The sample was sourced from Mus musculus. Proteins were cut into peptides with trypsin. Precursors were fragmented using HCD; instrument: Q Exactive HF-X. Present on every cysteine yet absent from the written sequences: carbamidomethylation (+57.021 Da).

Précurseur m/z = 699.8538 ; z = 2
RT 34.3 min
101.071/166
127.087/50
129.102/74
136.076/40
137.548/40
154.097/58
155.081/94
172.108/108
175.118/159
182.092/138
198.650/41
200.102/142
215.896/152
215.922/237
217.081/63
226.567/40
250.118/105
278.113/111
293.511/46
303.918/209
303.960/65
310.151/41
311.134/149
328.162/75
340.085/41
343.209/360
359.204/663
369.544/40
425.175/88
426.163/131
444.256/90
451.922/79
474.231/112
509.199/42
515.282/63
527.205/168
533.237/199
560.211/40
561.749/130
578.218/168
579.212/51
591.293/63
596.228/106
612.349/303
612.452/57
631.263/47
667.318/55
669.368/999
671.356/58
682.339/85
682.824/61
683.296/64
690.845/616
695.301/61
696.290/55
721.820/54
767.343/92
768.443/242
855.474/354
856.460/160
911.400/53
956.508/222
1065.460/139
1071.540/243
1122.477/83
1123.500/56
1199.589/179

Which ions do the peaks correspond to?
a1: 101.071
GP-28 internal: 127.087
GP internal: 155.081
a2: 172.108
y1: 175.118
b2-18: 182.092
b2: 200.102
DT internal: 217.081
b3-18: 310.151
b3-17: 311.134
b3: 328.162
y3: 343.209
b4-18: 425.175
b4-17: 426.163
y4: 444.256
b5-17: 527.205
y12-18(2+): 591.293
y6: 612.349
b6: 631.263
y7: 669.368
p-18(2+): 690.845
y8: 768.443
y9: 855.474
y10: 956.508
y11: 1071.540
y12: 1199.589

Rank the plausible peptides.
1. QAQDTSVGPATPAR [99%]

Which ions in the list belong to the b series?
b2, b3 and b6.

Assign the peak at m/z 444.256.
m/z 444.256 is labelled y4, which refers to the last 4 residues (TPAR), charge 1+.

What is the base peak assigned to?
m/z 669.368 is labelled y7, which refers to the last 7 residues (GPATPAR), charge 1+.